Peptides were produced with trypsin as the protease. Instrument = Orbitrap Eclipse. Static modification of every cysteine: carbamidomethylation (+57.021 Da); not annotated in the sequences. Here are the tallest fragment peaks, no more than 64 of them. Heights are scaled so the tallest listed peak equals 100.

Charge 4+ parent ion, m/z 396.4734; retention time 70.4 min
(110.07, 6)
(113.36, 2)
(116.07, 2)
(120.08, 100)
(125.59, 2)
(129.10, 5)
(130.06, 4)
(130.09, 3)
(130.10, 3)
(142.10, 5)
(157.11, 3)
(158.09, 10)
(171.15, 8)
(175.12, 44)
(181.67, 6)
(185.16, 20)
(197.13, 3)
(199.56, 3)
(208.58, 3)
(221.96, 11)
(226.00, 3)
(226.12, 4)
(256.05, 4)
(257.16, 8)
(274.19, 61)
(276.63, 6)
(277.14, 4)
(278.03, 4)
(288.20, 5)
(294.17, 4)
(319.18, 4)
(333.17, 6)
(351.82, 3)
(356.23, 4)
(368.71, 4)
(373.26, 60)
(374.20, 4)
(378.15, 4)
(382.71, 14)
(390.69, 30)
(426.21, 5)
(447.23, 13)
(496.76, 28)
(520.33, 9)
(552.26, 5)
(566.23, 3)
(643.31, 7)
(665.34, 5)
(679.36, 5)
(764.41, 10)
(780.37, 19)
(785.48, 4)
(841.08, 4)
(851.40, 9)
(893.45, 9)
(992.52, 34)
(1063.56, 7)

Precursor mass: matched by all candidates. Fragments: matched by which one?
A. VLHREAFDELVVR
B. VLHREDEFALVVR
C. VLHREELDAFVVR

Answer: C
Matches (b and y ions) = 3 for A, 3 for B and 9 for C.

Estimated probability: 99%
Identified fragments: {"110.07": "imm H", "120.08": "imm F", "157.11": "y1-H2O", "158.09": "y1-NH3", "175.12": "y1", "185.16": "a2", "257.16": "y2-NH3", "274.19": "y2", "294.17": "int(HR)", "356.23": "y3-NH3", "373.26": "y3", "382.71": "b6 2+", "447.23": "int(LDAF)", "496.76": "b8 2+", "520.33": "y4", "552.26": "int(HREE)", "764.41": "b6", "992.52": "b8", "1063.56": "b9"}